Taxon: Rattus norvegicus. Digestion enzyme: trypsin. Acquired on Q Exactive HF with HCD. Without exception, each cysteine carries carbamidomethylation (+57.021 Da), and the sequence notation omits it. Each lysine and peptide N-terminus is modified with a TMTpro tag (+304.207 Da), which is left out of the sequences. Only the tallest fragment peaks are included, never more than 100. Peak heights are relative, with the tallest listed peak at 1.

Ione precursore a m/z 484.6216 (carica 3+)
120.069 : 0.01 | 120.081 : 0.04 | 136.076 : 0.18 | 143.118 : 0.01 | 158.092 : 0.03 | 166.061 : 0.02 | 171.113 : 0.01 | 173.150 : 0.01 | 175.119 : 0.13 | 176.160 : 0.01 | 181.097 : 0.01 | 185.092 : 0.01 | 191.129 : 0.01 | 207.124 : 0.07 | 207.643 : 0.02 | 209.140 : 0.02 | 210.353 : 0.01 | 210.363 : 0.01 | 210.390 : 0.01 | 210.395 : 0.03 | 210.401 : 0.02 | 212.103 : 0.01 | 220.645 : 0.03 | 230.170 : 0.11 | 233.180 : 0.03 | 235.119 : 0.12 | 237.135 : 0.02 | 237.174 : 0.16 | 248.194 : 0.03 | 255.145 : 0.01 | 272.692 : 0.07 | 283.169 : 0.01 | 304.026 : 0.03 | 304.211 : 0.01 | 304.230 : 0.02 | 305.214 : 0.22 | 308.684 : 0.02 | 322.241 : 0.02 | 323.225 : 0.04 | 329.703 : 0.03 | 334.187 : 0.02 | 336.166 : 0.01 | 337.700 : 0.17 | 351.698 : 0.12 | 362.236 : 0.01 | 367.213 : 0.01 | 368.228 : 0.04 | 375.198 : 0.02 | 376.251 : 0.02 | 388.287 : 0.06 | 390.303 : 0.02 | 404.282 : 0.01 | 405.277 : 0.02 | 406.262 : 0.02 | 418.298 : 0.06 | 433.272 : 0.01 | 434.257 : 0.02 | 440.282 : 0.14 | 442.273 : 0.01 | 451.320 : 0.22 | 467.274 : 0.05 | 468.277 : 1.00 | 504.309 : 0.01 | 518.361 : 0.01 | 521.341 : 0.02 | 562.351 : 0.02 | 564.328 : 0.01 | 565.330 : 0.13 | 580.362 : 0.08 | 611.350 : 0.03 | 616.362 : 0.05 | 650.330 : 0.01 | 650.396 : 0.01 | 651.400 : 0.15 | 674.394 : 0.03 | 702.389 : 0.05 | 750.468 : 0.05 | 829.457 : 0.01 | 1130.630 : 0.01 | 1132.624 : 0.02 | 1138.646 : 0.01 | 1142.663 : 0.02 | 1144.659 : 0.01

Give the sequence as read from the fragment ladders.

Precursor record: m/z 484.6216 | charge 3+ | neutral mass 1450.843 Da.

From the C-terminus, the y series, with water plus one proton (19.018) as its origin:
y1 451.320: +432.302 = K(+304.21)
y2 580.362: +129.042 = E
y3 651.400: +71.038 = A
y4 750.468: +99.068 = V
From the end of the y ladder to the whole peptide (MH+): 701.38 = an open gap

Here is the b series, read from the N-terminus and starting from a proton (1.007):
b1 468.277: +467.270 = Y with the terminal +304.21
b2 565.330: +97.053 = P
b3 702.389: +137.059 = H

The peptide matched here is YPHVAEK; its mass is calculated as 1450.843 Da.

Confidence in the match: 99%
Peak labels: 136.076 imm. Y, 143.118 int(VA-CO), 171.113 int(VA), 207.124 int(PH-CO), 209.140 int(HV-CO), 235.119 int(PH), 237.135 int(HV), 305.214 cleaved tag, 334.187 int(PHV), 351.698 b3²⁺, 440.282 a1, 451.320 y1, 468.277 b1, 562.351 y2-H2O, 565.330 b2, 580.362 y2, 651.400 y3, 674.394 a3, 702.389 b3, 750.468 y4